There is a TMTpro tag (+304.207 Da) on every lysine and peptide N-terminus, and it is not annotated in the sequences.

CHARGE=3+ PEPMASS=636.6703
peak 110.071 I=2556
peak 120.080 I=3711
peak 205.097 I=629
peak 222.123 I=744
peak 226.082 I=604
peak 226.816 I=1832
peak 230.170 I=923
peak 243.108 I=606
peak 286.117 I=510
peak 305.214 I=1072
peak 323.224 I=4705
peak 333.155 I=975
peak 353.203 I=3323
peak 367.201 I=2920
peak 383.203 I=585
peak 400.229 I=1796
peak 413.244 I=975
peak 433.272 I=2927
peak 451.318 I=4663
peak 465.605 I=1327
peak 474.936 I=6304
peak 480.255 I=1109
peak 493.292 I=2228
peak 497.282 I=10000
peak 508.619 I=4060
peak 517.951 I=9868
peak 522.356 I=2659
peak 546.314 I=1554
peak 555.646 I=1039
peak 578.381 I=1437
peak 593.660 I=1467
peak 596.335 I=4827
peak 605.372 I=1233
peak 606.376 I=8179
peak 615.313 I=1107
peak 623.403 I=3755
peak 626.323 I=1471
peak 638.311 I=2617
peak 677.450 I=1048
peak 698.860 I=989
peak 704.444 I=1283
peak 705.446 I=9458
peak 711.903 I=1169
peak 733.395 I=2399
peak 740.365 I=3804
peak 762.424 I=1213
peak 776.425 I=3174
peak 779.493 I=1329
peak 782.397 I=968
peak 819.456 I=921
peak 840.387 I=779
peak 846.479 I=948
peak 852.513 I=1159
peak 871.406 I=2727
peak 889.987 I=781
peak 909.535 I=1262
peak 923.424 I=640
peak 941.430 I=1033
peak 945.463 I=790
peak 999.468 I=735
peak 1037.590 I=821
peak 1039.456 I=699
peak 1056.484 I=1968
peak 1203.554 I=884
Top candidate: TSLVFGQMNEPPGAR (high)
Molecular formula: C77[13C]7H135N21[15N]2O25S; Calculated monoisotopic mass: 1906.9896 Da; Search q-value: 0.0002; Organism: Bdellovibrio bacteriovorus
Matched peaks: 120.080 = imm F | 305.214 = intact tag | 333.155 = int. FGQ | 383.203 = y4-NH3 | 400.229 = y4 | 480.255 = y5-NH3 | 493.292 = b2 | 497.282 = y5 | 578.381 = a3 | 606.376 = b3 | 626.323 = y6 | 677.450 = a4 | 705.446 = b4 | 740.365 = y7 | 852.513 = b5 | 871.406 = y8 | 909.535 = b6 | 999.468 = y9 | 1037.590 = b7 | 1039.456 = y10-NH3 | 1056.484 = y10 | 1203.554 = y11

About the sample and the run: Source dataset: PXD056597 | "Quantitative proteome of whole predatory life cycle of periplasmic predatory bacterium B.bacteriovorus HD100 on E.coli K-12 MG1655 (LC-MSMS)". The sample under study is from Bdellovibrio bacteriovorus HD100. Recorded for this sample: strain: HD100 and K-12 MG1655; material: cell pellet; genotype: wild type; medium: Ca/HEPES buffer. Proteins were subjected to digestion with trypsin. The instrument was Orbitrap Fusion Lumos.